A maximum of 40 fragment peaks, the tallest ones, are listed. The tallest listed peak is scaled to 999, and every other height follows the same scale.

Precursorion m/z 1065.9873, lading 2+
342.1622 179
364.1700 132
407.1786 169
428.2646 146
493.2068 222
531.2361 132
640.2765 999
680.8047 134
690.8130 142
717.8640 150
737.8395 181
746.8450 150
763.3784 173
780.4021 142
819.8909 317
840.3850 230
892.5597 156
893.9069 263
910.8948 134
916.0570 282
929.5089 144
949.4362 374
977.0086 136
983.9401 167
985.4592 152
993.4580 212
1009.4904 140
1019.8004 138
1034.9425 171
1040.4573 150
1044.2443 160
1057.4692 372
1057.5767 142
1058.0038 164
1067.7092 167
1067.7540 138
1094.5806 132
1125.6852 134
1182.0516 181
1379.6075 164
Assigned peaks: y4 = 493.21, y5 = 640.28, y7 = 840.39, b16²⁺ = 819.89, b18²⁺ = 949.44, b4-H2O = 428.26, b14-H2O²⁺ = 680.80, b15-NH3²⁺ = 737.84, b19-H2O²⁺ = 983.94, precursor-NH3²⁺ = 1057.47
Best hit: FGIKGGSDEAAEESLFMQSQ, probability 60%
Precursor neutral mass: 2129.960 Da

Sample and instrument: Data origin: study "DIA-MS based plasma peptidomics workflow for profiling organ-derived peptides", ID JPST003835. The sample analysed here came from Mus musculus. Sample details: material: muscle; extract: endogenous peptide extract. Measurement was carried out with no protease digestion. These spectra were measured on timsTOF HT.